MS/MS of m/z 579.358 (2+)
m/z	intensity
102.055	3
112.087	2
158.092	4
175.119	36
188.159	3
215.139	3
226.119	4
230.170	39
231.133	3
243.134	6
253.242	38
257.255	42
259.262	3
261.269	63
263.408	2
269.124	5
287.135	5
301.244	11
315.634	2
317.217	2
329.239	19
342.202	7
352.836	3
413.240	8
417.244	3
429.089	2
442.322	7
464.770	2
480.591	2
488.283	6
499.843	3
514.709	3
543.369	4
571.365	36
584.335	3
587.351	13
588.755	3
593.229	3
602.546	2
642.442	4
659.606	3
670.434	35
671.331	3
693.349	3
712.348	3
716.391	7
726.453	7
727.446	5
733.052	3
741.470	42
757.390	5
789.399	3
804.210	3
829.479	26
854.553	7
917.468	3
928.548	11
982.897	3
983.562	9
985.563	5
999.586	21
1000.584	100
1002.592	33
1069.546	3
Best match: [+229.1629]-VIEVAIER, probability 99%
Modifications: a TMT 6/10/11-plex tag on the N-terminus
Formula: C49[13C]4H93N12[15N]O15
Calculated monoisotopic mass: 1156.7019 Da
Explained intensity: 43%
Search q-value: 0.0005
Protein: Glutamine synthetase (MGAL_10B038405, A0A8B6F225)
Stretches of unproven order: none
Peak assignments: 102.055 imm(E); 112.087 imm(R-NH3); 158.092 y1-NH3; 175.119 y1; 230.170 whole tag; 287.135 y2-NH3; 301.244 a1; 329.239 b1; 342.202 internal-IEV; 413.240 internal-IEVA; 417.244 y3; 442.322 b2; 488.283 y4; 543.369 a3; 571.365 b3; 587.351 y5; 642.442 a4; 670.434 b4; 716.391 y6; 741.470 b5; 829.479 y7; 854.553 b6

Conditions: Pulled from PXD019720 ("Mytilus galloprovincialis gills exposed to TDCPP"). Sample source (organism): Mytilus galloprovincialis. Experimental condition: run type: fraction series; material: gills; mixed conditions: control, solvent control (acetone) and TDCPP 10 µg/L at 7 and 28 days; extract: high pH reversed-phase peptide fraction; fraction: fraction 3. The sample was digested using trypsin. Spectrometer: LTQ Orbitrap Elite.